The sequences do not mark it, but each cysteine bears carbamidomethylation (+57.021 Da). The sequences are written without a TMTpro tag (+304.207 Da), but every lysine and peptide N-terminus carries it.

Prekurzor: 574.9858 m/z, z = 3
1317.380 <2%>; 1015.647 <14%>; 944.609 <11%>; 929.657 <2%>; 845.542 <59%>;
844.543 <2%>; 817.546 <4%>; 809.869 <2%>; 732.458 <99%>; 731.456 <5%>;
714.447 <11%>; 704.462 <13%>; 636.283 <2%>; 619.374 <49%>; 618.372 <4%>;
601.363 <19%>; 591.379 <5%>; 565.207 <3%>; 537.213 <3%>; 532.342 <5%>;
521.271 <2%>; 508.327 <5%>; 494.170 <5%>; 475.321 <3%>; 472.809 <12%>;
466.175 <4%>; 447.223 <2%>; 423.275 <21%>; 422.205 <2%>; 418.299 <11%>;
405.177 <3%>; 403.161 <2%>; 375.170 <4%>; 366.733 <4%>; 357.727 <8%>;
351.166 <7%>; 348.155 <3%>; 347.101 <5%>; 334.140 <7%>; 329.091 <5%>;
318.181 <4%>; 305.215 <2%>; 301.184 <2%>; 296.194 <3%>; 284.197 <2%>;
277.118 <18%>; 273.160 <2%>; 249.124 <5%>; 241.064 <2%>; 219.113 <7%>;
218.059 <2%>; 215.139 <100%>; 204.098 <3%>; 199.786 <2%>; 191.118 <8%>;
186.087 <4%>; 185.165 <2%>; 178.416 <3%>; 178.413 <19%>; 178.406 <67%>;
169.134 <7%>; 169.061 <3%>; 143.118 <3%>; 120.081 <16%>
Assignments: 215.139 [y(2)]; 375.170 [y(3)]; 418.299 [b(1)]; 475.321 [b(2)]; 532.342 [b(3)]; 619.374 [b(4)]; 732.458 [b(5)]; 845.542 [b(6)]; 944.609 [b(7)]; 1015.647 [b(8)]; 601.363 [b(4)-H2O]; 714.447 [b(5)-H2O]; 591.379 [a(4)]; 704.462 [a(5)]; 817.546 [a(6)]; 191.118 [int. AF-CO]; 218.059 [int. GC]; 219.113 [int. AF]; 249.124 [int. FE-CO]; 277.118 [int. FE]; 284.197 [int. IVA]; 318.181 [int. VAF]; 329.091 [int. EGC-H2O]; 334.140 [int. FEG]; 347.101 [int. EGC]; 348.155 [int. AFE]; 405.177 [int. AFEG]; 447.223 [int. VAFE]; 494.170 [int. FEGC]; 120.081 [immonium F]; 305.215 [tag ion]
ID: LGGSLIVAFEGCPV (confidence 99%)
Modified residues: only the fixed ones
Molecular formula: C72[13C]7H128N16[15N]2O22S
Calculated mass: 1721.9347 Da
Bonds covered: 10 of 13
Protein match: Destrin (DSTN, P60981)
Residues: 152-165
Observed mass: 1721.936 Da

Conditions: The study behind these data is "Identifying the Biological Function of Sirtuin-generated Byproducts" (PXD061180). The sample is from Homo sapiens. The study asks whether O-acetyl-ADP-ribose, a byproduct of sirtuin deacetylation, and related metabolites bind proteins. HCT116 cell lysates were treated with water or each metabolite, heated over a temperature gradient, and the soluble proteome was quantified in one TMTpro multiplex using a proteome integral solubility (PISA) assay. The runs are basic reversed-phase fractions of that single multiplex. Sample conditions: strain: HCT116; material: cell lysate; extract: soluble fraction after 48-58 °C heat gradient; multiplexed treatments: water control, O-acetyl-ADP-ribose, ADP-ribose, nicotinamide, NAD, AMP (1 mM each). The protein sample was treated with trypsin for digestion. Setup: Orbitrap Fusion Lumos, HCD.